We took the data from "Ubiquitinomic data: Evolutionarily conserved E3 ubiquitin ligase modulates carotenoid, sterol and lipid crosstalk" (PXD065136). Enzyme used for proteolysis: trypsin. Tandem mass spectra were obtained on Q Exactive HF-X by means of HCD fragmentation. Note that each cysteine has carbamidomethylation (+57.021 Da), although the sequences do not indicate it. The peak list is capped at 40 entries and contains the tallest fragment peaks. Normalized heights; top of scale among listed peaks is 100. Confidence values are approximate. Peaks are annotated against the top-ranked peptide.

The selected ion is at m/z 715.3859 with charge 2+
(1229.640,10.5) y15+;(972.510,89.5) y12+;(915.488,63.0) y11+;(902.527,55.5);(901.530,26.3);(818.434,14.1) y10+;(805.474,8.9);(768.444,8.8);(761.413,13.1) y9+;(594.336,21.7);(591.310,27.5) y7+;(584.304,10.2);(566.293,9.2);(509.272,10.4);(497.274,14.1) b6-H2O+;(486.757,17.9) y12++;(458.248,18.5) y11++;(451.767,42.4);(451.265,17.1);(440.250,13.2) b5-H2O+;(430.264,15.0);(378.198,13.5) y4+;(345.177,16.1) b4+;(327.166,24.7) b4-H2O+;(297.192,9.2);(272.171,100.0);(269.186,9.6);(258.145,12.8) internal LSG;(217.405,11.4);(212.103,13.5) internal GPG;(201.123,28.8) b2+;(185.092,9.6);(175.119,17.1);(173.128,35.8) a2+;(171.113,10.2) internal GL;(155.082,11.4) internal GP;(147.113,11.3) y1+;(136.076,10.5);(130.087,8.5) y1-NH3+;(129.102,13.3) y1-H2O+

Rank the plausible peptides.
SLSGLGPGGIGGVSGSK
How sure: very strong, 98%

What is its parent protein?
Trehalose-6-phosphate synthase component TPS1 and related subunits (A0A0F7SYJ8), residues 101 to 117.

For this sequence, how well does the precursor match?
Theoretical m/z 715.3859; mass error 0.0 ppm.

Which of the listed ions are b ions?
b2 and b4.

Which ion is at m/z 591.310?
m/z 591.310 is y7+: the last 7 residues (GGVSGSK), charge 1+.